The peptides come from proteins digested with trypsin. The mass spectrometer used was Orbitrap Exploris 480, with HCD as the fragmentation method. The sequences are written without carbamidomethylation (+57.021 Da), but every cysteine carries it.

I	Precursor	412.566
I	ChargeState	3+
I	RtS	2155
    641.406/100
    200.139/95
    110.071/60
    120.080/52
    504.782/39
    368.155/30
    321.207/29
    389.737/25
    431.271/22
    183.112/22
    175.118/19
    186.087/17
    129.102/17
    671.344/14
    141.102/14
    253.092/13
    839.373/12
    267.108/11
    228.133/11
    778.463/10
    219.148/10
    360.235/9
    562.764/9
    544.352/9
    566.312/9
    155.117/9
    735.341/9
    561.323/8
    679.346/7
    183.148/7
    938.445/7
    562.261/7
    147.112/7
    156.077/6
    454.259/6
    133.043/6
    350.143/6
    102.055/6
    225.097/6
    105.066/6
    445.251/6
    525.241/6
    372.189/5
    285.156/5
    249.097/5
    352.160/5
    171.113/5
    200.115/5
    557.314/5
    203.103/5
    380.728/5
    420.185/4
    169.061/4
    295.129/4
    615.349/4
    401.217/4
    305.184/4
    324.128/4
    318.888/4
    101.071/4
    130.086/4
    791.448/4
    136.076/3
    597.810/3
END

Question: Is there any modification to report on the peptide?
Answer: No, none.

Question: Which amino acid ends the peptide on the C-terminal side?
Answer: Arginine (R).

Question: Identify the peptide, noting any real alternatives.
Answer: NLTEHPLAGKR
Match probability: 99%

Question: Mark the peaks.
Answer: y_1+ = 175.12 | y_3+ = 360.24 | y_4+ = 431.27 | y_5+ = 544.35 | y_6+ = 641.41 | y_6++ = 321.21 | y_7+ = 778.46 | y_7++ = 389.74 | y_8++ = 454.26 | y_9++ = 504.78 | y_10++ = 561.32 | b_2+ = 228.13 | y_8-H2O++ = 445.25 | a_2+ = 200.14 | int. EH-H2O = 249.10 | int. EH = 267.11 | int. TEH-H2O = 350.14 | int. TEH = 368.16 | imm(E) = 102.06 | imm(H) = 110.07

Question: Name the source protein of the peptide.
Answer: Transmembrane protein (RL4326, Q1MB70, Rhizobium johnstonii), residues 396 to 406; it is shared, with other genes numbering 18.

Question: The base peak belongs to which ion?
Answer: The ion y_6+ gives the peak at m/z 641.406; it corresponds to the last 6 residues (PLAGKR), charge 1+.

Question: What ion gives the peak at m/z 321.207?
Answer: The ion y_6++ accounts for m/z 321.207: the last 6 residues (PLAGKR), charge 2+.